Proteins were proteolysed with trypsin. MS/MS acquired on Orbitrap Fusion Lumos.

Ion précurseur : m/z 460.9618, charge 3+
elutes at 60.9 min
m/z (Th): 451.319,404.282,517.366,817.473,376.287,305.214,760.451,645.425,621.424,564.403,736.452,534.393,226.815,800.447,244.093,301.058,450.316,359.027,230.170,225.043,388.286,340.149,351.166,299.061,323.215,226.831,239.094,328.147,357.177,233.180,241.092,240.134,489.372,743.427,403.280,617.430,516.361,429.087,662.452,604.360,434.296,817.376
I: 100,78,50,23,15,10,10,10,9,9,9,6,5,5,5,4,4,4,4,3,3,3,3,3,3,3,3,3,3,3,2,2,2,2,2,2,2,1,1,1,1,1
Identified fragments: 244.093 is int QN[Deamidated] | 305.214 is intact tag | 357.177 is int LQN[Deamidated] | 376.287 is a1 | 404.282 is b1 | 434.296 is y1-NH3 | 451.319 is y1 | 489.372 is a2 | 517.366 is b2 | 564.403 is y2 | 617.430 is a3 | 621.424 is y3 | 645.425 is b3 | 736.452 is y4 | 743.427 is b4-NH3 | 760.451 is b4 | 800.447 is b5-NH3 | 817.473 is b5
Call: [TMTpro]-VLQN[Deamidated]GIK[TMTpro]
Confidence: confident, 99%
Modified residues: a TMTpro tag on the N-terminus, deamidation on N4 and a TMTpro tag on K7
Molecular formula: C50[13C]14H111N11[15N]4O17
Theoretical neutral mass: 1379.8633 Da
Precursor error: +0.2 ppm
Intensity explained: 83%
Cleavages seen: 6 of 6
Protein's organism: Bdellovibrio bacteriovorus